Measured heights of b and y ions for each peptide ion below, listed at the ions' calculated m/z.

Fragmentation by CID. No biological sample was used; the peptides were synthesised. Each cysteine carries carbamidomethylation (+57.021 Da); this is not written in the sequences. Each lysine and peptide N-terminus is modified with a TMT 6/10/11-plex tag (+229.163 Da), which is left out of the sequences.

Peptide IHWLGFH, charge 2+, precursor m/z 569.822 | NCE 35
(303.145;110) "y2"
(343.254;160) "b1"
(360.167;260) "y3"
(390.242;60) "b4^2+"
(418.753;420) "b5^2+"
(473.251;160) "y4"
(480.313;290) "b2"
(492.287;130) "b6^2+"
(659.330;140) "y5"
(666.393;240) "b3"
(779.477;450) "b4"
(796.389;140) "y6"
(836.498;290) "b5"
(983.566;999) "b6"

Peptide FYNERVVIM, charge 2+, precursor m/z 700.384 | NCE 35
(263.142;30) "y2"
(377.239;160) "b1"
(470.248;450) "b5^2+"
(512.268;40) "y8^2+"
(519.782;280) "b6^2+"
(540.302;110) "b2"
(569.316;999) "b7^2+"
(617.380;480) "y5"
(625.858;739) "b8^2+"
(654.345;150) "b3"
(746.423;40) "y6"
(783.387;270) "b4"
(860.466;90) "y7"
(939.489;20) "b5"
(1023.529;280) "y8"
(1038.557;30) "b6"
(1137.625;90) "b7"
(1250.709;20) "b8"

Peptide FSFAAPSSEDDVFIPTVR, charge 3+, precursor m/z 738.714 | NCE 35
(375.235;21) "y3"
(377.239;31) "b1"
(464.271;10) "b2"
(472.288;999) "y4"
(473.771;226) "y8^2+"
(585.372;226) "y5"
(611.339;41) "b3"
(639.322;10) "y11^2+"
(682.376;134) "b4"
(731.365;21) "y13^2+"
(732.440;185) "y6"
(753.413;566) "b5"
(802.402;10) "y15^2+"
(831.509;41) "y7"
(937.498;31) "b7"
(946.536;21) "y8"
(1061.563;31) "y9"
(1383.627;31) "b11"
(1482.695;21) "b12"